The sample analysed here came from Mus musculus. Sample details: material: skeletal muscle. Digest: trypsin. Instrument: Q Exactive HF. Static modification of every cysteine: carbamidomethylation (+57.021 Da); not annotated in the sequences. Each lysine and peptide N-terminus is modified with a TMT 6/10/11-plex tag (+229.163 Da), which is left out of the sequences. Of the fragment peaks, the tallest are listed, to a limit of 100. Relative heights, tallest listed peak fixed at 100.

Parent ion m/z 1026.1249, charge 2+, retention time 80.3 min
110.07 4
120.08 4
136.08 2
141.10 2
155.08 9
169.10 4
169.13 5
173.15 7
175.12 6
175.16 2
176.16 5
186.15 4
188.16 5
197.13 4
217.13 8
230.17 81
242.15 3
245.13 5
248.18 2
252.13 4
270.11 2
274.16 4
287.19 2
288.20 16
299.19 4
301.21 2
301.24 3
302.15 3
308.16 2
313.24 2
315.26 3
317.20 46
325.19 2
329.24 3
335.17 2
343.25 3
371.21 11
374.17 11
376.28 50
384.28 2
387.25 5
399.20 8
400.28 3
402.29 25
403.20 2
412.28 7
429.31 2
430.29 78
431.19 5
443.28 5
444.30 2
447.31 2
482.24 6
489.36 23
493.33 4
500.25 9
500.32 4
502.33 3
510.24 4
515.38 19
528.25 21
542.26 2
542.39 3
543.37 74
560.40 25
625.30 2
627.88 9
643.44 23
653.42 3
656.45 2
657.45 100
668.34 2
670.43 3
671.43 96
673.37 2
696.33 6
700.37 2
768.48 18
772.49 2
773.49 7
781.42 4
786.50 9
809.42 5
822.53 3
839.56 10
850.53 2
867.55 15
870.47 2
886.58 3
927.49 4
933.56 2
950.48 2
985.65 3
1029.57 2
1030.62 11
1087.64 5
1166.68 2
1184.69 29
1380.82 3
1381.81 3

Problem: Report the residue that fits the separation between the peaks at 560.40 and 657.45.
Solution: Gap 97.05: proline (P), residue mass 97.05.

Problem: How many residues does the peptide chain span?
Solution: The peptide is 15 residues long.

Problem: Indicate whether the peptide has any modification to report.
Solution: No, none to report.

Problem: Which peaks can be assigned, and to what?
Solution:
y_4+	657.45
b_4+	671.43
cleaved tag	230.17
b_2+	430.29
b_3+	543.37
y_1+	376.28
b_1+	317.20
y_9+	1184.69
a_2+	402.29
y_3+	560.40
a_4+	643.44
y_2+	489.36
internal PGPFE	528.25
a_3+	515.38
b_5+	768.48
b_6+	867.55
internal PFE	374.17
y_7+	1030.62
a_6+	839.56
internal PG	155.08
y_5+	786.50
internal PGPF	399.20
internal PF-CO	217.13
b_2-H2O+	412.28
y_8+	1087.64
internal PV-CO	169.13
internal PF	245.13
internal GPFE	431.19
imm(F)	120.08
internal PA	169.10
internal PV	197.13
internal PGP	252.13
y_11+ isotope	1381.81
b_4-H2O+	653.42
internal LQ	242.15
internal GPF	302.15
y_11+	1380.82
y_3-H2O+	542.39
y_9-H2O+	1166.68
internal PGPFEP	625.30
internal PA-CO	141.10
internal PFEPA	542.26
y_6+	933.56
internal QPV	325.19
b_6-NH3+	850.53

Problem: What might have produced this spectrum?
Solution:
* SLLQPVPGPFEPAIK	very strong

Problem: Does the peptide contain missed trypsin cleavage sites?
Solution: None.

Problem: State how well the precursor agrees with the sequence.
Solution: The error is +5.8 ppm relative to the theoretical m/z of 1026.1189.

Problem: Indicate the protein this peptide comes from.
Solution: Xin actin-binding repeat-containing protein 2 (Xirp2, Q4U4S6), residues 1746 to 1760.

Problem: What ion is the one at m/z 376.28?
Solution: m/z: 376.28 | Ion: y_1+ | Description: the last residue (K), charge 1+